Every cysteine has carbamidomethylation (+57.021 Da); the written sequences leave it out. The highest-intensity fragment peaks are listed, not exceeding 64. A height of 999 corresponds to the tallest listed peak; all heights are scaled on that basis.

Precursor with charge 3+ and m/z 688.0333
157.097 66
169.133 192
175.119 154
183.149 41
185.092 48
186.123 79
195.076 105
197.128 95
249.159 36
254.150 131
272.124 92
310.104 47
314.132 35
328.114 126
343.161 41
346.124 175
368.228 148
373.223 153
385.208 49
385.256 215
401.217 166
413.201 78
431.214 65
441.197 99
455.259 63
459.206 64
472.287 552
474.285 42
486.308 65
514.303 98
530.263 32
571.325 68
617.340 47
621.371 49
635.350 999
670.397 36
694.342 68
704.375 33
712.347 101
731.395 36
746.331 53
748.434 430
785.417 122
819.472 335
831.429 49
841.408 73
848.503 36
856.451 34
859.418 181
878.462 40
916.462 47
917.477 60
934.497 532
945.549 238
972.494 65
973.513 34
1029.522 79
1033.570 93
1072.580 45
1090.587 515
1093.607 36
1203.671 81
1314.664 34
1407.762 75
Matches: {"ETDLPVGFIGVDALYSPIR": "99%"}
Mods: none; Precursor error: -0.1 ppm; Explained intensity: 81%; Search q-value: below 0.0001; From protein: DNA-directed RNA polymerase subunit alpha (rpoA, Q6MJ36); Location: 164-182; Taxon: Bdellovibrio bacteriovorus; Neutral mass: 2061.078 Da; Order not fixed by the main ion series: E1-D3, P5-V6, P17-I18
Ion assignments: 175.12 is y1+, 385.26 is y3+, 472.29 is y4+, 635.35 is y5+, 748.43 is y6+, 819.47 is y7+, 934.50 is y8+, 1033.57 is y9+, 1090.59 is y10+, 1203.67 is y11+, 1407.76 is y13+, 346.12 is b3+, 459.21 is b4+, 712.35 is b7+, 859.42 is b8+, 972.49 is b9+, 1029.52 is b10+, 1314.66 is b13+, 368.23 is y3-NH3+, 455.26 is y4-NH3+, 617.34 is y5-H2O+, 917.48 is y8-NH3+, 1072.58 is y10-H2O+, 328.11 is b3-H2O+, 441.20 is b4-H2O+, 694.34 is b7-H2O+, 841.41 is b8-H2O+, 431.21 is a4+, 157.10 is internal-VG, 169.13 is internal-PV-CO, 185.09 is internal-SP, 197.13 is internal-PV, 254.15 is internal-PVG, 272.12 is internal-GVD, 343.16 is internal-GVDA, 385.21 is internal-IGVD, 401.22 is internal-PVGF, 514.30 is internal-PVGFI, 571.33 is internal-PVGFIG

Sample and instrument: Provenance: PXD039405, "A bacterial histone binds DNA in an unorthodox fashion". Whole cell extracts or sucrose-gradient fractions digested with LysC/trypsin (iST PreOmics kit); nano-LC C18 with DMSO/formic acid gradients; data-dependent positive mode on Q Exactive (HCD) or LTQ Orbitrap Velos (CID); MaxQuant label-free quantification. Experimental condition: organism: Bdellovibrio bacteriovorus; material: cells; extract: whole cell extract; method: Q Exactive, HCD, 120 min gradient. Peptides were produced with trypsin as the protease. The method of fragmentation was HCD.